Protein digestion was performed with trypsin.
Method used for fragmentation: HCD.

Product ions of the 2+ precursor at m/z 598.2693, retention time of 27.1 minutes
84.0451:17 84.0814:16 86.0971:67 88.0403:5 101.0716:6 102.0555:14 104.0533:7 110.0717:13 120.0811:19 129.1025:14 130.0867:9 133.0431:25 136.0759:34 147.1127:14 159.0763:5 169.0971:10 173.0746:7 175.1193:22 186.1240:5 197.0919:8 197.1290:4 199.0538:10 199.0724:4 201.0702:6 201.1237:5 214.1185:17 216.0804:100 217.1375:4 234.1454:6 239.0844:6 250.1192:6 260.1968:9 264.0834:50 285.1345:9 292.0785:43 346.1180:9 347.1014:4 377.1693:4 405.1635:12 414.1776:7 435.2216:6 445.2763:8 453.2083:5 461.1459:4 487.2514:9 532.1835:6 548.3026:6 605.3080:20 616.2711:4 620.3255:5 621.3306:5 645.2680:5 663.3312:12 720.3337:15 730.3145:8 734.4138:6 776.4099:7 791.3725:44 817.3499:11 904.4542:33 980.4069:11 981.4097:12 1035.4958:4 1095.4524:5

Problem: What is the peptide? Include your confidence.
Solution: {"C(+57.02)MIADC(+57.02)GQLK": 0.99}

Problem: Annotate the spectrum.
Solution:
Q-NH3 immonium: 84.0451
K-NH3 immonium: 84.0814
L/I immonium: 86.0971
D immonium: 88.0403
Q immonium: 101.0716
M immonium: 104.0533
y1-H2O: 129.1025
y1-NH3: 130.0867
a1: 133.0431
y1: 147.1127
y2: 260.1968
a2: 264.0834
b2: 292.0785
int. C(+57.02)GQ: 346.1180
int. ADC(+57.02): 347.1014
a3: 377.1693
b3: 405.1635
y4: 445.2763
int. DC(+57.02)GQ: 461.1459
y5: 605.3080
y6: 720.3337
y7: 791.3725
y8: 904.4542
y9: 1035.4958

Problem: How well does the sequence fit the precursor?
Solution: Referenced to the computed m/z of 598.2670, the error is +3.8 ppm.

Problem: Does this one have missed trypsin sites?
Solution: No site was missed.